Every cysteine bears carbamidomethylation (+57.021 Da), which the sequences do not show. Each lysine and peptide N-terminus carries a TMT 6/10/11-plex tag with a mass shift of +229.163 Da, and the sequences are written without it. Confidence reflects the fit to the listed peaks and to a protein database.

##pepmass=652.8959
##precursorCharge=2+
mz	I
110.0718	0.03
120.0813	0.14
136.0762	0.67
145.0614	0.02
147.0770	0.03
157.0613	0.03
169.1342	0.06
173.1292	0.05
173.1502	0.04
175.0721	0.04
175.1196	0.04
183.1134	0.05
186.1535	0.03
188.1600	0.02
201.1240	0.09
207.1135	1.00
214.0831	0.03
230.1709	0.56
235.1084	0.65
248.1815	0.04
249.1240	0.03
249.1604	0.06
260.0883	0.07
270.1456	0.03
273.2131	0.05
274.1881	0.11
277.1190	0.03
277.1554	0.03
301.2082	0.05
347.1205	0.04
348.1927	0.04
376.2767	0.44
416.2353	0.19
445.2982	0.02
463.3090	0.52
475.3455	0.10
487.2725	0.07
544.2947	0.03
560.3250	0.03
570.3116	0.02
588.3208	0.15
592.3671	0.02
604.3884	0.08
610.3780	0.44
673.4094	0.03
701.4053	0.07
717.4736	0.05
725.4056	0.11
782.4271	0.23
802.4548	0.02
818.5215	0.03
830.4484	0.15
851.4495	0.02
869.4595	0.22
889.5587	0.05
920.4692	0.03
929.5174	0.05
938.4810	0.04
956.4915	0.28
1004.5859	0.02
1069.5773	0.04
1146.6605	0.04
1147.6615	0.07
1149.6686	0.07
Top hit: AN[+0.9840]ATIEVK
Probability correct: 0.99
Mods: deamidation on N2
Chemical formula: C52[13C]8H103N11[15N]2O18
Calculated mass: 1303.7753 Da
Precursor error: +1.5 ppm
Matched intensity: 28%
Bond coverage: 7 of 7
From protein: Neuroplastin (Nptn, P97300)
Location: 227-234
Neutral mass: 1303.777 Da
Peak assignments: tag ion 230.1709, a1+ 273.2131, b1+ 301.2082, y1+ 376.2767, b2+ 416.2353, y2+ 475.3455, b3+ 487.2725, a4+ 560.3250, b4-H2O+ 570.3116, b4+ 588.3208, y3+ 604.3884, a5+ 673.4094, b5+ 701.4053, y4+ 717.4736, a6+ 802.4548, y5+ 818.5215, b6+ 830.4484, y6+ 889.5587, b7+ 929.5174, y7+ 1004.5859

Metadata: The biological source of the sample is Mus musculus. Sample conditions: strain: C57BL/6J; material: pancreatic islets.